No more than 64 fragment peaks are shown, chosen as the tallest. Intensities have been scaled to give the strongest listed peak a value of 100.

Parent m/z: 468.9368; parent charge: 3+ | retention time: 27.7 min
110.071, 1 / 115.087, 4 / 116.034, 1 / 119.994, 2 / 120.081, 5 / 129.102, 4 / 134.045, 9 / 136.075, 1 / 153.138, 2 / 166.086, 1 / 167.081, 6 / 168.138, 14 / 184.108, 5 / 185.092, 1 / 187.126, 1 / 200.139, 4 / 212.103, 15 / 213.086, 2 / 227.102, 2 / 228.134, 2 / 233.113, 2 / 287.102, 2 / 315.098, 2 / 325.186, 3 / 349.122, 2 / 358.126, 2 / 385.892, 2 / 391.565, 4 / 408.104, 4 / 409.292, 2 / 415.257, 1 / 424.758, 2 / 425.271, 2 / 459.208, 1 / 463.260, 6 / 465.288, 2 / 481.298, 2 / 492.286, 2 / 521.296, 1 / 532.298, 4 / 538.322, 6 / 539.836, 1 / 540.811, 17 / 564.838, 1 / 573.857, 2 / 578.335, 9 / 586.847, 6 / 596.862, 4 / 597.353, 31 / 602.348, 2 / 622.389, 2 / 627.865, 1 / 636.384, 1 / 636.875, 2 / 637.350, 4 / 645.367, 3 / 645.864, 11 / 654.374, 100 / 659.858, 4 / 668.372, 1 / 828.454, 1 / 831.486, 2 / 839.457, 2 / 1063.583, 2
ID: PNLPRLVRPEVD
Reliability: 0.99
Chemical formula: C62H105N19O18
Error: +0.1 ppm
Intensity explained: 69%
Cleavages seen: 8 of 11
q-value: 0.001
Precursor neutral mass: 1403.789 Da
Fragment ions: 116.034: y1-18; 134.045: y1; 184.108: a2; 200.139: internal NL-28; 212.103: b2; 227.102: internal PE; 228.134: internal NL; 233.113: y2; 325.186: b3; 459.208: y4; 463.260: precursor-17^3; 465.288: b8-17^2; 492.286: y8^2; 532.298: y9-17^2; 540.811: y9^2; 578.335: b5; 586.847: b10^2; 597.353: y10^2; 627.865: b11-17^2; 636.384: b11^2; 645.367: y11-18^2; 645.864: y11-17^2; 654.374: y11^2; 1063.583: y9-17

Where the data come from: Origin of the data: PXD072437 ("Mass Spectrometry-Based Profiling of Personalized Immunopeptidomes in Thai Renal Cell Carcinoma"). Sample species: Homo sapiens. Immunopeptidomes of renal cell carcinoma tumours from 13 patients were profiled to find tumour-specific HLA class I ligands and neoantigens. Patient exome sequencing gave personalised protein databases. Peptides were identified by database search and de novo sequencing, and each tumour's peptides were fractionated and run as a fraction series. Was there a digestion step? No, the peptides were measured without protease treatment. The measurements were made on Q Exactive HF.